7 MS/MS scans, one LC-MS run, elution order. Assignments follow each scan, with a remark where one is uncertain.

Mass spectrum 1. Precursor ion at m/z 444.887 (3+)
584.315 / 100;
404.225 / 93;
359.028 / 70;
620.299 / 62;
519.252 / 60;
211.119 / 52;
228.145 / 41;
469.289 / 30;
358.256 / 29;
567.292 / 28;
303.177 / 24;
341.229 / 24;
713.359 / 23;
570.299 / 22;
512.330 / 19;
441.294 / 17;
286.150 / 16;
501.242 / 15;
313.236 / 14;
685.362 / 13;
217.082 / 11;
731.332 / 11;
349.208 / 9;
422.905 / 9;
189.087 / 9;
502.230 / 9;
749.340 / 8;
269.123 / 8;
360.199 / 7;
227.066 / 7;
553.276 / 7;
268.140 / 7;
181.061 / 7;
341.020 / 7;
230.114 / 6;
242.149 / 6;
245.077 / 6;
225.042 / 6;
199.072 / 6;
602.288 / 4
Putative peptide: ARLQDETDTQR
Assignment confidence: very strong
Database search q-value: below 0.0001
Annotated peaks:
b5 584.315
y3 404.225
y5 620.299
y4 519.252
b2-NH3 211.119
b2 228.145
b4 469.289
b5-NH3 567.292
y2 303.177
b3 341.229
b6 713.359
a4 441.294
y2-NH3 286.150
y4-H2O 501.242
a3 313.236
a6 685.362
int(TD) 217.082
y6-H2O 731.332
int(TD-CO) 189.087
y4-NH3 502.230
y6 749.340
int(DE-H2O) 227.066
int(TQ) 230.114
int(LQ) 242.149
int(DE) 245.077
int(TD-H2O) 199.072
y5-H2O 602.288

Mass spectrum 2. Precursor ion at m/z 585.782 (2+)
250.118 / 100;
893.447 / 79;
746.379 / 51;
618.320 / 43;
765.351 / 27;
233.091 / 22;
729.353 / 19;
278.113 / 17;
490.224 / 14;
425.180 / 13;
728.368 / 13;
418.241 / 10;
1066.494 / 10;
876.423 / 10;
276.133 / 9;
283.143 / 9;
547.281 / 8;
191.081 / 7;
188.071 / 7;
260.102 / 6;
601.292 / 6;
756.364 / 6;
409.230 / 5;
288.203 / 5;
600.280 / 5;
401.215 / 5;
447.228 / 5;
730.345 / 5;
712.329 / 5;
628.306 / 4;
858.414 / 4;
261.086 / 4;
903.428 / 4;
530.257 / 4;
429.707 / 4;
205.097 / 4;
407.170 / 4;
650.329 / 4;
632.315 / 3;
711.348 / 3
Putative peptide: NYFQAERDK
Assignment confidence: very strong
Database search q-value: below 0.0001
Annotated peaks:
a2 250.118
y7 893.447
y6 746.379
y5 618.320
y6-NH3 729.353
b2 278.113
b3 425.180
y6-H2O 728.368
y3 418.241
y7-NH3 876.423
int(FQ) 276.133
y4 547.281
b2-H2O 260.102
y5-NH3 601.292
y3-NH3 401.215
y7++ 447.228
b2-NH3 261.086
y4-NH3 530.257
b3-H2O 407.170

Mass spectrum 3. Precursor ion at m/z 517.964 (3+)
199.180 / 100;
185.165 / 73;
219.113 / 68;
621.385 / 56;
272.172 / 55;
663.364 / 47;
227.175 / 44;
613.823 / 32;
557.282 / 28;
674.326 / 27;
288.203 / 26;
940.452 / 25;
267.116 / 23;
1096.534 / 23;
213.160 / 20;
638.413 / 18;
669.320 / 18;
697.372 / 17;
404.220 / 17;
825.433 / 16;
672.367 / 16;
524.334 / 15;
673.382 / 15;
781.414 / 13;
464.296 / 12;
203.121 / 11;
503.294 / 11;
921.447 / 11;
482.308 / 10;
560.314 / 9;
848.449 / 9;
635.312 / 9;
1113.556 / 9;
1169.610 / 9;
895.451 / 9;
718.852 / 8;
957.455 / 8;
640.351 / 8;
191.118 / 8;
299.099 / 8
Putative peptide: LIVISNNC[Carbamidomethyl]PPIRR
Assignment confidence: strong
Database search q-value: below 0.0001
Annotated peaks:
a2 199.180
int(IV-CO) 185.165
y5-NH3 621.385
y11++ 663.364
b2 227.175
y10++ 613.823
y9++ 557.282
y9-NH3 1096.534
int(IV) 213.160
y5 638.413
y4-NH3 524.334
y6-NH3 781.414
int(PPIR) 464.296
y9 1113.556
y7-NH3 895.451
Apparently also in the isolation window: YMFAVDQGHVTQR, 3+, precursor 517.92. Ions: y4 503.294, y5 640.351, y6 697.372, y7 825.433

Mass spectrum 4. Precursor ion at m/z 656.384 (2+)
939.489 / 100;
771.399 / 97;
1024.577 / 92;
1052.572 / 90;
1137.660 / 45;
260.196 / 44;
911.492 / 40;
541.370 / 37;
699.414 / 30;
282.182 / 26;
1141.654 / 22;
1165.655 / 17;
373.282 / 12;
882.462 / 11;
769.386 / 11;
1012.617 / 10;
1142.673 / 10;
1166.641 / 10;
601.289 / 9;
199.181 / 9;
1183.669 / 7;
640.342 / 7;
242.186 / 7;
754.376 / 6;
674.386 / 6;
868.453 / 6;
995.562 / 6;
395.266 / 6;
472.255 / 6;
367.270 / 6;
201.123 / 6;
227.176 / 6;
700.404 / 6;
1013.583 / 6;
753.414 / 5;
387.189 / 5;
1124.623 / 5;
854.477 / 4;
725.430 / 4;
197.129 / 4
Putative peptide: AVESLRDPALLK
Assignment confidence: very strong
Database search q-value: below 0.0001
Annotated peaks:
b9 939.489
b7 771.399
a10 1024.577
b10 1052.572
a11 1137.660
y2 260.196
a9 911.492
y5 541.370
int(PAL) 282.182
y10 1141.654
b11 1165.655
y3 373.282
y9 1012.617
int(LL-CO) 199.181
y2-H2O 242.186
b7-NH3 754.376
b8 868.453
int(PALL) 395.266
int(SLRD) 472.255
int(SL) 201.123
int(LL) 227.176
b4 387.189
y10-NH3 1124.623

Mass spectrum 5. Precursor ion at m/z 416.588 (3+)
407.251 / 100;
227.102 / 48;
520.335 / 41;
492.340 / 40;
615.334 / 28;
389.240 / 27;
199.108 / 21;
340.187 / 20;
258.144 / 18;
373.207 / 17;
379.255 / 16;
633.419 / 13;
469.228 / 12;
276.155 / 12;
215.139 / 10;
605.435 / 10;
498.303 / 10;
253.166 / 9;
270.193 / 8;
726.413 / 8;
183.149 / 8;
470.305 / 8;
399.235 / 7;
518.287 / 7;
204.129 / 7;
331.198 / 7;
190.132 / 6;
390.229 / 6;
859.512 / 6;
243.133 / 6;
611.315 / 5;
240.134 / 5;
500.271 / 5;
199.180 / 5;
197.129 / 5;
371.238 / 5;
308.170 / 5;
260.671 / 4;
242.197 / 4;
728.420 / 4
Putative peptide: RLHIIPELEK
Assignment confidence: very strong
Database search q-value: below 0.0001
Annotated peaks:
b3 407.251
int(PE) 227.102
b4 520.335
a4 492.340
y5 615.334
y3 389.240
int(PE-CO) 199.108
int(IPE) 340.187
y2-H2O 258.144
a3 379.255
b5 633.419
int(PELE) 469.228
y2 276.155
int(EL-CO) 215.139
b2-NH3 253.166
b2 270.193
b3++ 204.129
b3-NH3 390.229
b7 859.512
int(EL) 243.133
y4-H2O 500.271
y5++ 308.170
b4++ 260.671
a2 242.197
y6 728.420

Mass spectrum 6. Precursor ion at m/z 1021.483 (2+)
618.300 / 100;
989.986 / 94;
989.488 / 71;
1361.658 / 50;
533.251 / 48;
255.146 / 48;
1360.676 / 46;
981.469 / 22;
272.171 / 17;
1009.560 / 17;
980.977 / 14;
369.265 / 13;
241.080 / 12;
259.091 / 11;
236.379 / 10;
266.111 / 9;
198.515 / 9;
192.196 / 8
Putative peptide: RLVQGPNSYFM[Oxidation]DVSC[Carbamidomethyl]PR
Assignment confidence: weak
Annotated peaks:
y5 618.300
precursor-CH4SO++ 13C 989.986
precursor-CH4SO++ 989.488
y2-NH3 255.146
y2 272.171
b3 369.265

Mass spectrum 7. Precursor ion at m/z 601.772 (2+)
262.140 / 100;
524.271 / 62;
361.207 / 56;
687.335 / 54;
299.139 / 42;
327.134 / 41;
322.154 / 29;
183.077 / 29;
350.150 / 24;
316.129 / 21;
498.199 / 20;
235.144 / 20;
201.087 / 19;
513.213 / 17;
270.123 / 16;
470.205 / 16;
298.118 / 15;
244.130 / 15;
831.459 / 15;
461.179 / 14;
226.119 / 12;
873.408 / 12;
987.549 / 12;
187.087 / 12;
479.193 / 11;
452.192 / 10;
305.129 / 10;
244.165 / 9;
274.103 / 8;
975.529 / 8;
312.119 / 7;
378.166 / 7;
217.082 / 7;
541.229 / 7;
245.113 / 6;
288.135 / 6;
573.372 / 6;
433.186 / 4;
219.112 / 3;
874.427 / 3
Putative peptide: EAEWYYVDK
Assignment confidence: very strong
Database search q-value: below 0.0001
Annotated peaks:
y2 262.140
y4 524.271
y3 361.207
y5 687.335
int(YY-CO) 299.139
int(YY) 327.134
int(WY-CO) 322.154
b2-H2O 183.077
int(WY) 350.150
int(EW) 316.129
b4-H2O 498.199
b2 201.087
int(WYY) 513.213
int(EW-H2O) 298.118
y2-H2O 244.130
int(EWY-H2O) 461.179
y6 873.408
int(EWY) 479.193
b3-H2O 312.119
int(YVD) 378.166
int(YYVD) 541.229
y2-NH3 245.113
int(EW-CO) 288.135

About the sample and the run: The sample is from Leishmania mexicana MHOM/GT/2001/U1103. Conditions of this sample: strain: MHOM/GT/2001/U1103 Cas9 T7; material: flagellar skeletons (axonemes) of promastigotes; genotype: parental (Cas9 T7); extract: detergent- and salt-insoluble flagellar skeleton fraction. Proteolysis: trypsin. These are HCD spectra acquired on Q Exactive.